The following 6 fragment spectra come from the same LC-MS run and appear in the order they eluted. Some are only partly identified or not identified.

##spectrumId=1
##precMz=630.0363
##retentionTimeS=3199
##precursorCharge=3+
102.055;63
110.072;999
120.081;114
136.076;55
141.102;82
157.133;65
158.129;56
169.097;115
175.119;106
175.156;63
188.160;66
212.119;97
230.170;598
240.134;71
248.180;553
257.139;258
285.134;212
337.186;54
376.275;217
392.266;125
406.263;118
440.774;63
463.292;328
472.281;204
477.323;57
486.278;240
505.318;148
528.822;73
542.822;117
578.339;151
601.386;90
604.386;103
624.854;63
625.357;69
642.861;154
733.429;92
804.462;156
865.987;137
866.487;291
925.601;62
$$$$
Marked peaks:
- y(1), 376.275
- y(2), 505.318
- y(3), 604.386
- y(4), 733.429
- y(5), 804.462
- b(3)^2, 406.263
- b(4)^2, 486.278
- b(5)^2, 542.822
- b(6)^2, 578.339
- b(7)^2, 642.861
- imm E, 102.055
- imm H, 110.072
- tag ion, 230.170
Candidate sequences:
1) [TMT6plex]-K[TMT6plex]SHC[Carbamidomethyl]IAEVEK[TMT6plex], 99%
Protein: Albumin (ALB, P02769) | Taxon: Bos taurus | Termini: one end was not made by the enzyme | Stretches of unproven order: K1-H3

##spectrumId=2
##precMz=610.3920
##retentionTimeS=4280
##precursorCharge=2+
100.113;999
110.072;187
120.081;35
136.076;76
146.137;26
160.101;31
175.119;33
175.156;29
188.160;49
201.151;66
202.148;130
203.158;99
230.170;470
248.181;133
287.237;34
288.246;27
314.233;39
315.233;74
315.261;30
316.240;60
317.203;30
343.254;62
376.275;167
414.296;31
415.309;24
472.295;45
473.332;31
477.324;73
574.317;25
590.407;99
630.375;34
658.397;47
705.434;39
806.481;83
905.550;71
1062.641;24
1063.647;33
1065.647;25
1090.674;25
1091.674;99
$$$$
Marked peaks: nothing assigned
Candidate sequences: no reliable match

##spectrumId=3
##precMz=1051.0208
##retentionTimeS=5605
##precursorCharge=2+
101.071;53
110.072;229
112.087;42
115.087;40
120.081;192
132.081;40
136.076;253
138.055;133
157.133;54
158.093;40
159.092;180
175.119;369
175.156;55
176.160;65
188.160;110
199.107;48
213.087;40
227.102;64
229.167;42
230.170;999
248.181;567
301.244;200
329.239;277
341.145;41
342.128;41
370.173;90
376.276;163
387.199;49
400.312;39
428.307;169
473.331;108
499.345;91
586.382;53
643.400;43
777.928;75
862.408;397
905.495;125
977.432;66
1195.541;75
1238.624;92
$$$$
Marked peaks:
- y(1), 175.119
- y(3), 387.199
- y(8), 862.408
- y(9), 977.432
- y(11), 1195.541
- b(1), 329.239
- b(2), 428.307
- b(3), 499.345
- b(4), 586.382
- b(5), 643.400
- b(7), 905.495
- b(10), 1238.624
- y(1)-NH3, 158.093
- y(3)-NH3, 370.173
- a(1), 301.244
- a(2), 400.312
- int. PD, 213.087
- imm R-NH3, 112.087
- imm F, 120.081
- tag ion, 230.170
Candidate sequences:
1) [TMT6plex]-VVASGFDFAN[Deamidated]GISMSPDR with an M+1 precursor, 90%
Protein: Paraoxonase (PON1, Q2KIW1) | Taxon: Bos taurus | Stretches of unproven order: F6-D7, F8-A9, G11-S15, P16-D17

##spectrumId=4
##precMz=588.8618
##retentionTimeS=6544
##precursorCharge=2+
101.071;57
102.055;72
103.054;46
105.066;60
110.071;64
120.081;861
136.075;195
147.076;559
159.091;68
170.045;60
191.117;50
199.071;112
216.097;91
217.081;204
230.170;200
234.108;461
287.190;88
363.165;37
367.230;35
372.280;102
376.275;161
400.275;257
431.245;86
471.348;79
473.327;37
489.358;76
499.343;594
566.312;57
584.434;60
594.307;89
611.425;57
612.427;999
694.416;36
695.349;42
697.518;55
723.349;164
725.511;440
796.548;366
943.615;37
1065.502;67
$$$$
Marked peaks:
- y(1), 147.076
- y(2), 234.108
- b(1), 287.190
- b(2), 400.275
- b(3), 499.343
- b(4), 612.427
- b(5), 725.511
- b(6), 796.548
- b(7), 943.615
- y(2)-H2O, 216.097
- y(2)-NH3, 217.081
- y(3)-H2O, 363.165
- a(2), 372.280
- a(3), 471.348
- a(4), 584.434
- a(5), 697.518
- imm Q, 101.071
- imm F, 120.081
- tag ion, 230.170
Candidate sequences:
1) [TMT6plex]-GLVLIAFSQ, 99%
Protein: Albumin (ALB, P02769) | Taxon: Bos taurus | Termini: one end was not made by the enzyme | Stretches of unproven order: none

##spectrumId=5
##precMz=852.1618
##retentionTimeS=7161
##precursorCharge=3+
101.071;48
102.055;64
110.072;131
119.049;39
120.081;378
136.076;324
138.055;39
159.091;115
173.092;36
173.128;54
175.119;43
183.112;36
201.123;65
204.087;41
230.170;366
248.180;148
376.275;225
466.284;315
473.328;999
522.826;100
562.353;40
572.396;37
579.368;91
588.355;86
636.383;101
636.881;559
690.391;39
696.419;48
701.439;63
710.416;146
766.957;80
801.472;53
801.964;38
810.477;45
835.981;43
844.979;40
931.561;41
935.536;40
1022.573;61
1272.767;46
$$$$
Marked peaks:
- y(1), 376.275
- y(2), 473.328
- y(3), 588.355
- y(4), 701.439
- y(6), 935.536
- y(7), 1022.573
- b(5), 931.561
- b(5)^2, 466.284
- b(6)^2, 522.826
- b(7)^2, 579.368
- b(8)^2, 636.881
- b(9)^2, 710.416
- b(10)^2, 766.957
- b(11)^2, 810.477
- b(11)-H2O^2, 801.472
- b(11)-NH3^2, 801.964
- b(12)-H2O^2, 844.979
- int. LS-CO, 173.128
- int. LS-H2O, 183.112
- int. LS, 201.123
- imm F, 120.081
- tag ion, 230.170
Candidate sequences:
1) [TMT6plex]-K[TMT6plex]AGTDLLN[Deamidated]FLSSFIDPK[TMT6plex], 99%
Protein: Apolipoprotein A-II (APOA2, P81644) | Taxon: Bos taurus | Stretches of unproven order: K1-D5, S12-F13

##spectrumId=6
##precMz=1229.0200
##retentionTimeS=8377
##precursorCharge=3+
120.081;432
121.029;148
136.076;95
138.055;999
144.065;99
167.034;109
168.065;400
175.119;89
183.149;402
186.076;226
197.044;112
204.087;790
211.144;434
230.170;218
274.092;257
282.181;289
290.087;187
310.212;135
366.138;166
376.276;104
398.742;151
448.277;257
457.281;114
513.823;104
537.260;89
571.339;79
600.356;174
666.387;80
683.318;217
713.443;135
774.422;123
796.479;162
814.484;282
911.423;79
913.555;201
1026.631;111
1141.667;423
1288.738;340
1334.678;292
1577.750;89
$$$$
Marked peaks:
- y(1), 175.119
- y(5), 683.318
- y(7), 911.423
- y(11), 1334.678
- y(13), 1577.750
- b(4), 600.356
- b(5), 713.443
- b(6), 814.484
- b(7), 913.555
- b(8), 1026.631
- b(9), 1141.667
- b(10), 1288.738
- b(6)-H2O, 796.479
- int. VPL, 310.212
- int. PLVLNE, 666.387
- imm F, 120.081
- tag ion, 230.170
Candidate sequences:
1) [TMT6plex]-ALADLTVLDFP[Oxidation]IAVPLVLNEPINVIDTFEMR with an M+1 precursor, 45%
2) [TMT6plex]-ALADLTVLDFPIAVP[Oxidation]LVLNEPINVIDTFEMR with an M+1 precursor, 40%
Positional isomers that this scan does not fully resolve.
Protein: Apolipoprotein B (APOB, E1BNR0) | Taxon: Bos taurus

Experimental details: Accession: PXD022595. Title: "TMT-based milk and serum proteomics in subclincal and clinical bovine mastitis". In terms of species, the sample is from Bos taurus. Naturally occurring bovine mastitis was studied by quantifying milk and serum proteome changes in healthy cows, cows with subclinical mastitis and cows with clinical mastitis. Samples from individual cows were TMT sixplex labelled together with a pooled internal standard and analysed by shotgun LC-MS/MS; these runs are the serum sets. BCA protein assay; 35 µg protein reduced (DTT), alkylated (IAA), acetone-precipitated, trypsin-digested; TMT sixplex labelling with pooled internal standard; DDA LC-MS/MS on Q Exactive. Digestion of the proteins employed trypsin. Mass spectrometer used: Q Exactive.